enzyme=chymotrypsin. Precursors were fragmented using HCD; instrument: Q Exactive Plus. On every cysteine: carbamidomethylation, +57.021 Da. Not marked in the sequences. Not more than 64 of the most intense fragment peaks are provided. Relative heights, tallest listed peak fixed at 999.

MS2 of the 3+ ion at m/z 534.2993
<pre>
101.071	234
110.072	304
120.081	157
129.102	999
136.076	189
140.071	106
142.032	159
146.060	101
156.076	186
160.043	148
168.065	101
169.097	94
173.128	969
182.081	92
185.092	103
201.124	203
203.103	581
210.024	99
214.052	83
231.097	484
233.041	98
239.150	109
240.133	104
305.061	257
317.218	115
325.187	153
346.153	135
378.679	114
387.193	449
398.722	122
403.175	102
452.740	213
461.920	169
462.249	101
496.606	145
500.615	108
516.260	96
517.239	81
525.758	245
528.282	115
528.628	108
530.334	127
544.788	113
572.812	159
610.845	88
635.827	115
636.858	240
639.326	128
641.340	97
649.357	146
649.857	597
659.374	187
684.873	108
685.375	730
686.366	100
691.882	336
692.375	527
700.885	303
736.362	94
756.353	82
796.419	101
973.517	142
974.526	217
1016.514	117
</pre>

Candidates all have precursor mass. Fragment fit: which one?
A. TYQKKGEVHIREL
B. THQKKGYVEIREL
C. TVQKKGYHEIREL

C: TVQKKGYHEIREL.

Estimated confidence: 99%
Peak identities:
- 530.334: y4
- 659.374: y5
- 796.419: y6
- 398.722: y6^2
- 1016.514: y8
- 572.812: y9^2
- 636.858: y10^2
- 700.885: y11^2
- 500.615: y12^3
- 201.124: b2
- 691.882: y11-18^2
- 692.375: y11-17^2
- 173.128: a2
- 528.628: p-17^3
- 528.282: int EIRE
- 101.071: immonium Q
- 110.072: immonium H
- 136.076: immonium Y